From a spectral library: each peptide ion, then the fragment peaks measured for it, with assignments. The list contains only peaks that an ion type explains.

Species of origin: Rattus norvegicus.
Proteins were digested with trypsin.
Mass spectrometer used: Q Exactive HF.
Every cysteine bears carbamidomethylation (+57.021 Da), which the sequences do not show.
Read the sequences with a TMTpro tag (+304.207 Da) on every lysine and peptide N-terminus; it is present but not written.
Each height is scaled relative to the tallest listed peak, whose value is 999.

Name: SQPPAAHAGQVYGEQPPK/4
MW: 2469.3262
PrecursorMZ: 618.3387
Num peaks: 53
110.071 138 H immonium
136.076 216 Y immonium
159.076 44 int(GE-CO)
186.087 12 int(GQ)
187.071 86 int(GE)
209.103 16 int(AH)
221.092 31 int(YG)
240.098 33 int(EQ-H2O)
257.124 12 int(AGQ)
258.108 16 int(EQ)
297.119 12 int(GEQ-H2O)
305.214 39 cleaved tag
315.130 23 int(GEQ)
350.134 28 int(YGE)
392.246 48 b1
394.183 18 int(HAGQ)
451.320 276 y1
474.245 10 int(PPAAH)
478.193 13 int(YGEQ)
492.310 19 a2
502.294 22 b2-H2O
520.305 194 b2
548.372 999 y2
627.415 18 y3-H2O
645.425 912 y3
714.410 12 b4
755.473 33 y4-H2O
756.456 72 y4-NH3
785.447 19 b5
828.489 19 a6
856.484 211 b6
965.549 88 a7
993.543 294 b7
1036.587 36 a8
1064.580 212 b8
1121.602 226 b9
1221.665 243 a10
1231.644 29 b10-H2O
1249.660 943 b10
1320.734 186 a11
1330.709 49 b11-H2O
1348.728 658 b11
1483.797 80 a12
1494.768 11 b12-NH3
1511.791 155 b12
1540.814 13 a13
1568.813 196 b13
1669.859 73 a14
1679.832 18 b14-H2O
1697.854 203 b14
1797.916 15 a15
1807.889 16 b15-H2O
1825.916 75 b15
How sure: 0.99

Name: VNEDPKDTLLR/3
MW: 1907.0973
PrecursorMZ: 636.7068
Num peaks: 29
158.092 31 y1-NH3
175.119 234 y1
271.176 33 y2-NH3
288.203 19 y2
305.214 137 cleaved tag
376.288 44 a1
401.287 19 y3
404.283 121 b1
502.335 396 y4
518.326 52 b2
565.349 24 y7-NH3++
617.361 38 y5
619.373 25 a3
645.390 97 int(DPK)
647.368 54 b3
745.416 17 b8-H2O++
746.438 29 int(PKDT)
762.395 565 b4
859.522 19 int(PKDTL)
1146.717 999 y7
1261.745 47 y8
1291.756 28 b6
1406.778 143 b7
1487.807 17 y10-NH3
1504.830 115 y10
1507.826 52 b8
1602.896 50 b9-H2O
1620.912 50 b9
1908.105 688 parent
How sure: 0.99

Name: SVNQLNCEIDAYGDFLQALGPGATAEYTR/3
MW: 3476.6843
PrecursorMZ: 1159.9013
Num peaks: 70
120.081 65 F immonium
136.076 61 Y immonium
155.081 16 int(GP)
175.119 60 y1
200.103 18 int(QA)
233.165 16 int(FL-CO)
242.150 29 int(QL)
261.160 20 int(FL)
275.081 25 int(NC)
276.167 39 y2
290.080 35 int(CE)
305.214 24 cleaved tag
313.187 30 int(LQA)
320.124 35 int(GDF)
336.119 50 int(YGD)
392.247 52 b1
404.123 36 int(NCE)
407.156 23 int(DAYG)
433.210 26 int(GDFL)
439.230 77 y3
491.315 83 b2
517.208 16 int(LNCE)
518.190 41 int(CEID)
527.245 16 int(PGATAE)
568.273 50 y4
605.358 108 b3
639.310 56 y5
705.422 25 a4
733.416 333 b4
740.358 105 y6
811.394 33 y7
818.504 33 a5
829.475 20 b5-NH3
846.500 437 b5
868.415 37 y8
932.548 32 a6
943.515 41 b6-NH3
948.448 25 y9-NH3
960.543 360 b6
965.469 539 y9
1004.479 26 y10-H2O
1005.467 55 y10-NH3
1022.490 999 y10
1092.575 23 a7
1103.549 28 b7-NH3
1120.574 243 b7
1135.574 346 y11
1188.609 17 y12-H2O
1206.611 306 y12
1232.589 74 b8-NH3
1249.616 279 b8
1316.666 27 y13-H2O
1317.648 52 y13-NH3
1334.671 214 y13
1345.675 31 b9-NH3
1362.701 218 b9
1447.756 100 y14
1460.706 59 b10-NH3
1477.729 200 b10
1531.745 42 b11-NH3
1548.765 216 b11
1594.821 55 y15
1693.812 18 b12-H2O
1709.853 18 y16
1711.830 71 b12
1766.868 93 y17
1865.864 16 b14-H2O
1883.879 32 b14
1929.931 30 y18
2343.131 45 b18
How sure: 0.99